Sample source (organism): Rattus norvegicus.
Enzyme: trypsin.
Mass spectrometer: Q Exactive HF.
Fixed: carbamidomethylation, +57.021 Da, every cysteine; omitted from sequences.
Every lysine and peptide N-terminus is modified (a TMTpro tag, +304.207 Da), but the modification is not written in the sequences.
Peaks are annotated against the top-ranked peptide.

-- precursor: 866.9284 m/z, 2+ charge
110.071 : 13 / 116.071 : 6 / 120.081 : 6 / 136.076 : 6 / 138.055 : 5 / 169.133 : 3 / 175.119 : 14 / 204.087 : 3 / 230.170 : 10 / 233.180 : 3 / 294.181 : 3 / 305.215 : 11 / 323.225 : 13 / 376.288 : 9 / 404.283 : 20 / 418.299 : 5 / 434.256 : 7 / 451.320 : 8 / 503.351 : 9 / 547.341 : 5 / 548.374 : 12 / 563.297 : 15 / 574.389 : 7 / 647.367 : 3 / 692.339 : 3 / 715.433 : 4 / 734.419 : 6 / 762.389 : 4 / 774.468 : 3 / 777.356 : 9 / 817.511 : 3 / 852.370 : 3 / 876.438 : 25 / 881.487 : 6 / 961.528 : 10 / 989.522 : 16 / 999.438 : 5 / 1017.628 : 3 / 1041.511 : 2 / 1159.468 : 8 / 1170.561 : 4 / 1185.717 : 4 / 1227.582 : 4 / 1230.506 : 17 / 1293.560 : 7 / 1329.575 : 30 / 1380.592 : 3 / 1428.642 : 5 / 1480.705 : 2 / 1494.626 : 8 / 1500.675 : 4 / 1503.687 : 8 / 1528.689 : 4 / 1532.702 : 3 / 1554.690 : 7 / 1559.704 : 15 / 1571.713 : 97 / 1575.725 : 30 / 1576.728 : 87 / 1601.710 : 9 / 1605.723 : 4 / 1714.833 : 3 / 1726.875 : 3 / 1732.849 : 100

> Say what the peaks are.
| m/z | ion |
|---|---|
| 120.081 | F immonium |
| 175.119 | y1 |
| 305.215 | tag ion |
| 376.288 | a1 |
| 404.283 | b1 |
| 503.351 | b2 |
| 563.297 | y5 |
| 574.389 | b3 |
| 692.339 | y6 |
| 734.419 | b4 |
| 852.370 | y7 |
| 881.487 | b5 |
| 999.438 | y8 |
| 1041.511 | b6 |
| 1159.468 | y9 |
| 1170.561 | b7 |
| 1227.582 | b8 |
| 1230.506 | y10 |
| 1329.575 | y11 |
| 1732.849 | prec |

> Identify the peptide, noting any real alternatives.
VVACFCEGMTVR (high, 99%)

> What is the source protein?
Metabotropic glutamate receptor 5 (Grm5, P31424), residues 272 to 283.

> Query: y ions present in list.
y1, y5, y6, y7, y8, y9, y10 and y11.

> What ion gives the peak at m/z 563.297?
Ion y5 is the peak at m/z 563.297: the last 5 residues (GMTVR), charge 1+.